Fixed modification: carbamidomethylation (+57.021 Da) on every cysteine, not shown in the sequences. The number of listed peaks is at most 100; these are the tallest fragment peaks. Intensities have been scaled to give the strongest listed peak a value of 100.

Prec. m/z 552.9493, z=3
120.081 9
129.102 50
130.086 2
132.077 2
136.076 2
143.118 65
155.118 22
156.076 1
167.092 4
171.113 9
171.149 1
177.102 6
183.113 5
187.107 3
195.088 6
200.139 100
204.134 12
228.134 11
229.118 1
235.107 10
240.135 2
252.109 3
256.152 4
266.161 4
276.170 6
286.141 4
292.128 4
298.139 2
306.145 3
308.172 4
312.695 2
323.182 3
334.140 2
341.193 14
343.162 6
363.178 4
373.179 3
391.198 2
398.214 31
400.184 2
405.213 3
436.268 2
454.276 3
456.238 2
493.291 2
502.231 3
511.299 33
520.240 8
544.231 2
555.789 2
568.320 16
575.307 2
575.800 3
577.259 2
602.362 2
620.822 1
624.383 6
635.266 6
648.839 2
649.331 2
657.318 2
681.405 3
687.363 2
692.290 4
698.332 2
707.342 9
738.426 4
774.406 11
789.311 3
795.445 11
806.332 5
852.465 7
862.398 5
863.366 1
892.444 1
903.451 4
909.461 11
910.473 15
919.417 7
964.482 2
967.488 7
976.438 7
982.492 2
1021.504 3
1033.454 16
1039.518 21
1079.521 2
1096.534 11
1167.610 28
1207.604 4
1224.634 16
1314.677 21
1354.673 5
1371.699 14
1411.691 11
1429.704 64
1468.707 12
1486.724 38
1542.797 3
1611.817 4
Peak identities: 405.213 y4; 308.172 y6^2+; 1314.677 y12; 1429.704 y13; 1486.724 y14; 171.113 b2; 228.134 b3; 343.162 b4; 129.102 y1-H2O; 130.086 y1-NH3; 648.839 y12-H2O^2+; 649.331 y12-NH3^2+; 1411.691 y13-H2O; 1468.707 y14-H2O; 143.118 a2; 200.139 a3; 286.141 IGD internal
Match: GIGDETQEVILPNGSK [tentative]
Observed mass: 1655.826 Da

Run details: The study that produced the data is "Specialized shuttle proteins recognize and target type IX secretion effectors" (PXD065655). The sample was sourced from Flavobacterium johnsoniae. The study asks which PorP/SprF-like shuttle proteins recognize Type B C-terminal domains (CTDs) of type IX secretion substrates in Flavobacterium johnsoniae. Strains producing sfGFP fused to various CTDs, or periplasmic sfGFP as a control, were cross-linked and anti-GFP pull-downs were analysed by label-free quantitative proteomics, with three biological replicates each injected three times. Conditions of this sample: strain: CJ1827 (streptomycin-resistant derivative of ATCC 17061); material: cell lysate; medium: Casitone Yeast Extract (CYE); extract: anti-GFP co-immunoprecipitation after DSSO cross-linking. Protease: trypsin. Acquired on Q Exactive Plus. The peak lists were processed by MaxQuant, which moves fragments of known charge to their 1+ m/z.